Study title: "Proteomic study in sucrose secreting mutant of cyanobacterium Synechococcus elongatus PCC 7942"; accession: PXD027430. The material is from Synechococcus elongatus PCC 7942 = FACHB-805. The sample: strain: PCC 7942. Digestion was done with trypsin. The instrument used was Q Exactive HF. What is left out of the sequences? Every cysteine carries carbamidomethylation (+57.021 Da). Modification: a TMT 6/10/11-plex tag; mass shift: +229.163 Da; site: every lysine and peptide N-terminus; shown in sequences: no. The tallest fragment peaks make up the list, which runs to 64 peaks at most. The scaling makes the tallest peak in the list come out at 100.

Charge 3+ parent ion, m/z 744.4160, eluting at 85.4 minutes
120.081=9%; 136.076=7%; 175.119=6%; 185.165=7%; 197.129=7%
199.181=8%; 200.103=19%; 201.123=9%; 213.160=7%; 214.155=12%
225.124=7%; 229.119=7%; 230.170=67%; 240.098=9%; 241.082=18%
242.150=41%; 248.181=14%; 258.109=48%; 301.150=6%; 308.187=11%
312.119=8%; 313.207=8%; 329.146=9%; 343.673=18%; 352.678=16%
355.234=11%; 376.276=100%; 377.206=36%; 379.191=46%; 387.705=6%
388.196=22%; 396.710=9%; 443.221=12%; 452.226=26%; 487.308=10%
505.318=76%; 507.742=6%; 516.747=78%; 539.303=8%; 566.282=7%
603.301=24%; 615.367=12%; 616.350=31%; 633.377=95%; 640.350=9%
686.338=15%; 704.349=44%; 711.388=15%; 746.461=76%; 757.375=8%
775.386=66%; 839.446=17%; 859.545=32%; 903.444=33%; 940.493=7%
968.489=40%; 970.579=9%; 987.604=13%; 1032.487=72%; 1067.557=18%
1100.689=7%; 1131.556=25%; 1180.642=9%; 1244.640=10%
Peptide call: M[Oxidation]PETAQEVLQLIQEK (confidence 99%)
Mods: oxidation on M1; Molecular formula: C92[13C]8H169N21[15N]2O31S; Calculated monoisotopic mass: 2230.2285 Da; Error: -1.0 ppm; Share of listed intensity explained: 77%; Order taken from the database: P2-E3
Assigned peaks:
376.276,y1
633.377,y3
746.461,y4
505.318,y2
1032.487,b7
230.170,intact tag
775.386,b5
258.109,int QE
704.349,b4
242.150,int LQ
968.489,b7-64
377.206,b1
903.444,b6
859.545,y5
616.350,y3-17
1131.556,b8
603.301,b3
200.103,int AQ
1067.557,b8-64
839.446,b6-64
711.388,b5-64
686.338,b4-18
987.604,y6
615.367,y3-18
214.155,int LQ-28
355.234,int LQL
308.187,y3-18(2+)
487.308,y2-18
1244.640,b9
970.579,y6-17
640.350,b4-64
329.146,int AQE
240.098,int QE-18
1180.642,b9-64
201.123,int EV-28
539.303,b3-64
757.375,b5-18
1100.689,y7
185.165,int VL-28
229.119,int EV
213.160,int VL
301.150,int TAQ